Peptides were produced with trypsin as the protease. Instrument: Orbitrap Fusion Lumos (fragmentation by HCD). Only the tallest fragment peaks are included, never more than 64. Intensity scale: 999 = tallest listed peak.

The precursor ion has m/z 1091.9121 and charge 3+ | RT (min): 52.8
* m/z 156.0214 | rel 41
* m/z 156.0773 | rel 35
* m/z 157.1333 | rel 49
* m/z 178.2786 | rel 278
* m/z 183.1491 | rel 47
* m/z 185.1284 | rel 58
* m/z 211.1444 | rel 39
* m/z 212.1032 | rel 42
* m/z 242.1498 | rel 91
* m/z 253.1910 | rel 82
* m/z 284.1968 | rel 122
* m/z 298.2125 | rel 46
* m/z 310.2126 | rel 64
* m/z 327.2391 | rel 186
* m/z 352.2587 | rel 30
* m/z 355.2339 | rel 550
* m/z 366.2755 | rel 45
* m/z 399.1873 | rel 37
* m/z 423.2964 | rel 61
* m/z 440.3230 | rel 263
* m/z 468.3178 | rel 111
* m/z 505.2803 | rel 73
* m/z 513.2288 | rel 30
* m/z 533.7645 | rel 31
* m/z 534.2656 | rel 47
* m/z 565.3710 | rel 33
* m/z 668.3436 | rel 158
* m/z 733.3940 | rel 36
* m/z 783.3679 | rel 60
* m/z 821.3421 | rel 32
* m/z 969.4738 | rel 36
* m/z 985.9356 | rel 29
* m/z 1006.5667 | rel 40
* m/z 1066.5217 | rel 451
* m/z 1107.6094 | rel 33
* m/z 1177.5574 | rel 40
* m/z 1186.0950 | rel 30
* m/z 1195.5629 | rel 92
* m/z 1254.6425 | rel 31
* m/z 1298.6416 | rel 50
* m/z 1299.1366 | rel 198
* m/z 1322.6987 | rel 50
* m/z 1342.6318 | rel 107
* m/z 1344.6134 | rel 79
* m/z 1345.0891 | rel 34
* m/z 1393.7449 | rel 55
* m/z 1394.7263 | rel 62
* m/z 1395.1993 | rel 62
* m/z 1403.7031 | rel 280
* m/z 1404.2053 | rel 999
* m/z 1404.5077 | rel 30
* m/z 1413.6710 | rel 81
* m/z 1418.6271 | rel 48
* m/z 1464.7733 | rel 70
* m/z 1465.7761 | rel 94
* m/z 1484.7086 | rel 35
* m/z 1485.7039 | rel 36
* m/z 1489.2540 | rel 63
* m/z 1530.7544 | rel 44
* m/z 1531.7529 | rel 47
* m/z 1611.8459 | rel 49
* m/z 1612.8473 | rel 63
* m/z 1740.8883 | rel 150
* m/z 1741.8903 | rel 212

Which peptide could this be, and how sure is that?
LALGIPLPELRNSVTGGTAAFEPSVDYC[+57.0215]VVK
Match confidence: 0.99

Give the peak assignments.
505.28 (y4), 668.34 (y5), 783.37 (y6), 969.47 (y8), 1066.52 (y9), 533.76 (y9++), 1195.56 (y10), 1342.63 (y11), 1413.67 (y12), 1484.71 (y13), 1298.64 (y24++), 1403.70 (y26++), 185.13 (b2), 298.21 (b3), 355.23 (b4), 468.32 (b5), 565.37 (b6), 327.24 (y3-H2O), 1177.56 (y10-H2O), 1395.20 (y26-NH3++), 157.13 (a2), 440.32 (a5), 242.15 (internal ALG), 284.20 (internal LGI), 399.19 (internal PSVD), 1485.70 (y13 13C)